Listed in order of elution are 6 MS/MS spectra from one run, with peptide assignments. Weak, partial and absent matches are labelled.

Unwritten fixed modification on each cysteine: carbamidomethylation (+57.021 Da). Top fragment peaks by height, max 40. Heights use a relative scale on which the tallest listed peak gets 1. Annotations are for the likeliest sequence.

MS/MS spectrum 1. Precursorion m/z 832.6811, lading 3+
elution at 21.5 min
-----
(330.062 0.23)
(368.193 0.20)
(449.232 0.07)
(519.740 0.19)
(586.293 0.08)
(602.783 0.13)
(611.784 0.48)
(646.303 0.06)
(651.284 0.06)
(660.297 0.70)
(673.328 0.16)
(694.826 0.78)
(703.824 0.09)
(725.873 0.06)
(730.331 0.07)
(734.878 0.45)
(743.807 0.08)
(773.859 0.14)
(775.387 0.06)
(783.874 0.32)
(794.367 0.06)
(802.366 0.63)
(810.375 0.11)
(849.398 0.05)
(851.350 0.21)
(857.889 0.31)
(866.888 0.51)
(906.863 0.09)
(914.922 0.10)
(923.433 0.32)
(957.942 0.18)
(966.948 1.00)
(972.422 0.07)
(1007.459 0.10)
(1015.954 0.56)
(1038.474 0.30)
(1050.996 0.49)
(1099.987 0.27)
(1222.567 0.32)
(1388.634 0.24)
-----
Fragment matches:
449.232 → y3
586.293 → y4
673.328 → y5
810.375 → y6
1038.474 → y8
519.740 → y8^2
1222.567 → y10
611.784 → y10^2
743.807 → y12^2
851.350 → y15^2
972.422 → y17^2
1015.954 → y18^2
923.433 → y7-H2O
602.783 → y10-H2O^2
646.303 → y11-H3PO4^2
1388.634 → y12-H3PO4
694.826 → y12-H3PO4^2
730.331 → y13-H3PO4^2
773.859 → y14-H3PO4^2
802.366 → y15-H3PO4^2
866.888 → y16-H3PO4^2
906.863 → y16-H2O^2
966.948 → y18-H3PO4^2
1099.987 → y20-H3PO4^2
368.193 → b4-H3PO4
Top candidate: AQS[+79.9663]VSLEGSAPS[+79.9663]PSPMHSHHHR 90%; AQSVS[+79.9663]LEGSAPS[+79.9663]PSPMHSHHHR 5%
Modified residues: phosphorylation on S3 and phosphorylation on S12
Matched intensity: 68%
Bond coverage: 10 of 21
Order not fixed by the main ion series: A1-V4, L6-E7, G8-A10, P11-S12, P13-S14, P15-M16, H20-R22

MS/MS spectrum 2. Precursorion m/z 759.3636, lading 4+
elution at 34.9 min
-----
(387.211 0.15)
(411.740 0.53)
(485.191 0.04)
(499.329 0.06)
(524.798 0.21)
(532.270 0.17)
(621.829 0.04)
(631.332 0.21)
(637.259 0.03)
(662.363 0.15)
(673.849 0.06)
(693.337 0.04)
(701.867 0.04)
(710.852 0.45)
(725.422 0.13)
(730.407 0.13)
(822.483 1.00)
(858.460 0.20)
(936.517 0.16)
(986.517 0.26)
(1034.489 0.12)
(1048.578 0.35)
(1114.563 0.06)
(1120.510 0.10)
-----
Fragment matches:
499.329 → y4
725.422 → y6
411.740 → y7^2
673.849 → y12^2
Top candidate: AS[+79.9663]LGTGTAS[+79.9663]PRTSLEVSPNPEPPEKPVR 10%; ASLGTGTAS[+79.9663]PRTS[+79.9663]LEVSPNPEPPEKPVR 5%; ASLGT[+79.9663]GTAS[+79.9663]PRTSLEVSPNPEPPEKPVR 5%; ASLGTGT[+79.9663]AS[+79.9663]PRTSLEVSPNPEPPEKPVR 5%

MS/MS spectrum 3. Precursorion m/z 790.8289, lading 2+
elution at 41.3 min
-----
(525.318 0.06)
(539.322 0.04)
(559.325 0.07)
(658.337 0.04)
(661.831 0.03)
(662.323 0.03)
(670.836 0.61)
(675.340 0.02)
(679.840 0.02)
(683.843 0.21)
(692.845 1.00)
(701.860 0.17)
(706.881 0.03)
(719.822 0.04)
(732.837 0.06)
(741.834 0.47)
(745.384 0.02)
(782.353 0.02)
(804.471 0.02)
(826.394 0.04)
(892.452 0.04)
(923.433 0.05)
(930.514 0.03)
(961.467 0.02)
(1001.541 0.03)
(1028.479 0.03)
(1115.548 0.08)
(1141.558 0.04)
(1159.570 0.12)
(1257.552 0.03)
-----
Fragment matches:
559.325 → y5
745.384 → y7
892.452 → y8
1257.552 → y11
961.467 → y9-H3PO4
1159.570 → y11-H3PO4
658.337 → y12-H3PO4^2
741.834 → p-H3PO4^2
Top candidate: S[+79.9663]RPTS[+79.9663]FADELAAR 75%; S[+79.9663]RPT[+79.9663]SFADELAAR 20%

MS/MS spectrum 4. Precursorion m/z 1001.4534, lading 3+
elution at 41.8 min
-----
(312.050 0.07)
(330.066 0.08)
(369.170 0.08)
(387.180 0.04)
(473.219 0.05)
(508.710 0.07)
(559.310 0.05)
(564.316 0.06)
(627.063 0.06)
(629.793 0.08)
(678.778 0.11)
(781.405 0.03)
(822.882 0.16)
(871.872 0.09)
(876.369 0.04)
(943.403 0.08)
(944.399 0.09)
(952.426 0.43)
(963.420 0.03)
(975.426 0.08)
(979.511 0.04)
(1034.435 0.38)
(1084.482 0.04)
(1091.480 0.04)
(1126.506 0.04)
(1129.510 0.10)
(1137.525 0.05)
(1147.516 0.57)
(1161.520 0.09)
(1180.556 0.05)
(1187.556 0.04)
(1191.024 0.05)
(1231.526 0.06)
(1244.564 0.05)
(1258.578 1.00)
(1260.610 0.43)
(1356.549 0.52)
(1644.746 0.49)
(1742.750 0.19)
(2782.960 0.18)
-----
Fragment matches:
1356.549 → y12
678.778 → y12^2
1742.750 → y16
871.872 → y16^2
876.369 → b9
963.420 → b10
1034.435 → b11
1147.516 → b12
1260.610 → b13
387.180 → y7-H2O^2
975.426 → y9-H3PO4
1161.520 → y11-H3PO4
1258.578 → y12-H3PO4
629.793 → y12-H3PO4^2
1644.746 → y16-H3PO4
822.882 → y16-H3PO4^2
508.710 → b11-H2O^2
1129.510 → b12-H2O
Top candidate: NKDSGSDTASAIIPSTTPSVDS[+79.9663]DDESVVK 50%; NKDSGSDTASAIIPSTTPSVDSDDES[+79.9663]VVK 30%; NKDSGSDTASAIIPSTTPS[+79.9663]VDSDDESVVK 10%

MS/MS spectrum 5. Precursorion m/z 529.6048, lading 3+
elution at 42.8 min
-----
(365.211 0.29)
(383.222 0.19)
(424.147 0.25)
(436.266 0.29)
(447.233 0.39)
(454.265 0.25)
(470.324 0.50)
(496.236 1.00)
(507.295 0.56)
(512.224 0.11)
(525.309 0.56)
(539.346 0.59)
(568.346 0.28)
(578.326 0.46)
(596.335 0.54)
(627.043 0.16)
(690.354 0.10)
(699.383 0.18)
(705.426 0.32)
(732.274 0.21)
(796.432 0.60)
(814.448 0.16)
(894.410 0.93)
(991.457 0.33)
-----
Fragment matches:
470.324 → y4
894.410 → y7
991.457 → y8
496.236 → y8^2
454.265 → b5
525.309 → b6
596.335 → b7
539.346 → y5-H3PO4
699.383 → y6-H3PO4
796.432 → y7-H3PO4
507.295 → b6-H2O
578.326 → b7-H2O
568.346 → a7
732.274 → int(PPCS[+79.9663]PL)
Top candidate: APLATAAPPCS[+79.9663]PLLK 90%
Modified residues: phosphorylation on S11
Matched intensity: 76%
Bond coverage: 5 of 14
Order not fixed by the main ion series: A1-T5, P9-S11, P12-K15

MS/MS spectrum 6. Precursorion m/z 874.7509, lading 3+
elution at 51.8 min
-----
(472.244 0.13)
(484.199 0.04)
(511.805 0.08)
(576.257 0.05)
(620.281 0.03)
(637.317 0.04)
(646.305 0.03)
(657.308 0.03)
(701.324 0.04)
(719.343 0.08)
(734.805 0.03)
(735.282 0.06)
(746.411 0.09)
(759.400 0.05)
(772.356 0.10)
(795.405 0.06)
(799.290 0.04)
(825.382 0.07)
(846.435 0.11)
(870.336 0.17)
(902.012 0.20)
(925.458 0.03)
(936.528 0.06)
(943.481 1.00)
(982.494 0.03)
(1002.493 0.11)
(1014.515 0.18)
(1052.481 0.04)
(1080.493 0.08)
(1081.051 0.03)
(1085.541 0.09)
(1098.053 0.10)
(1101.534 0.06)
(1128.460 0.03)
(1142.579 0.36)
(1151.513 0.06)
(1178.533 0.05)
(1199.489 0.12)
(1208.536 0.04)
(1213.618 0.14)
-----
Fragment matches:
646.305 → y5
759.400 → y6
846.435 → y7
943.481 → y8
472.244 → y8^2
1014.515 → y9
1085.541 → y10
1142.579 → y11
1213.618 → y12
1128.460 → b11
1199.489 → b12
925.458 → y8-H2O
1098.053 → y23-H3PO4^2
1101.534 → b12-H3PO4
Top candidate: SLEPPPGS[+79.9663]PGEAPLAGAAPSLQDEVR 80%; S[+79.9663]LEPPPGSPGEAPLAGAAPSLQDEVR 5%

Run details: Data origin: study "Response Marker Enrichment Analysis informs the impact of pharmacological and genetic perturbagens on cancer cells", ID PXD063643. Biological source: Homo sapiens. Recorded for this sample: strain: P31/FUJ; material: acute myeloid leukaemia cell line cells; health: acute myeloid leukaemia; treatment: cytarabine; dose: 2 µM; time: 24 h; extract: phosphopeptide enrichment (TiO2). Proteins were proteolysed with trypsin. For these measurements the instrument was Q Exactive.